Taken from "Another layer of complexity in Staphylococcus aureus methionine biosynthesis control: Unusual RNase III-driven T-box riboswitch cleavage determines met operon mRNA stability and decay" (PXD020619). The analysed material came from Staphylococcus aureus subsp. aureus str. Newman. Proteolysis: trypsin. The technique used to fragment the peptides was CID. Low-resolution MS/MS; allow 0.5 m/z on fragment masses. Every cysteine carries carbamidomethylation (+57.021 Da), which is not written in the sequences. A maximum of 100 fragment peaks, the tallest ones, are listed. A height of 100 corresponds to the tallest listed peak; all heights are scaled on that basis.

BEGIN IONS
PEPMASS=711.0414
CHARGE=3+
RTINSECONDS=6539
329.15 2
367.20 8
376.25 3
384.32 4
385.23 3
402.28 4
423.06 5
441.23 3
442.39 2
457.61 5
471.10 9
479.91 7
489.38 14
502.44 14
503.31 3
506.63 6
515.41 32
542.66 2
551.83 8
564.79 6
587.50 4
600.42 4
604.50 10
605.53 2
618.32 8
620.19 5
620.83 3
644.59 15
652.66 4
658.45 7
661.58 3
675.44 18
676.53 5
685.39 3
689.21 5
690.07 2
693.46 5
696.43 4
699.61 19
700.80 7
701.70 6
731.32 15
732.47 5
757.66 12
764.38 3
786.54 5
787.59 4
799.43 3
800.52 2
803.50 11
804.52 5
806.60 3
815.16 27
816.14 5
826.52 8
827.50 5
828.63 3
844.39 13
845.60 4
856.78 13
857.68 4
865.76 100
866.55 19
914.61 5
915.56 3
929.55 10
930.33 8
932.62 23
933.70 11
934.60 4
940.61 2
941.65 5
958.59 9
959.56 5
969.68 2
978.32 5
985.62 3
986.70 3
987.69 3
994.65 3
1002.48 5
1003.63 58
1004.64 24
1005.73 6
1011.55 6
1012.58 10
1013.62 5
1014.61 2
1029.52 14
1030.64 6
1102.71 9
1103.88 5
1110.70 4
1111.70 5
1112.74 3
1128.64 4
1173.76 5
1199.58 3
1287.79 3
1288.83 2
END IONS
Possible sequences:
- [Acetyl]-MNKTDLVNAVAEQADLTKK, probability 0.98
Molecular formula: C90H155N25O32S
Calculated mass: 2130.0991 Da
Mass error: +1.5 ppm
Bond coverage: 10 of 18
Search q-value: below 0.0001
Measured neutral mass: 2130.102 Da
Fragment ions:
* 376.25 = y3
* 489.38 = y4
* 502.44 = y9 2+
* 515.41 = b9 2+
* 551.83 = y10 2+
* 600.42 = b11 2+
* 604.50 = y5
* 605.53 = y5 iso1
* 644.59 = y12 2+
* 658.45 = y6-NH3
* 675.44 = y6
* 676.53 = y6 iso1
* 786.54 = y7-NH3
* 803.50 = y7
* 804.52 = y7 iso1
* 826.52 = b7-H2O
* 844.39 = b7
* 932.62 = y8
* 933.70 = y8 iso1
* 958.59 = b8
* 959.56 = b8 iso1
* 1003.63 = y9
* 1004.64 = y9 iso1
* 1012.58 = b9-NH3
* 1013.62 = b9-NH3 iso1
* 1029.52 = b9
* 1030.64 = b9 iso1
* 1102.71 = y10
* 1103.88 = y10 iso1
* 1128.64 = b10
* 1173.76 = y11
* 1199.58 = b11
* 1287.79 = y12
* 1288.83 = y12 iso1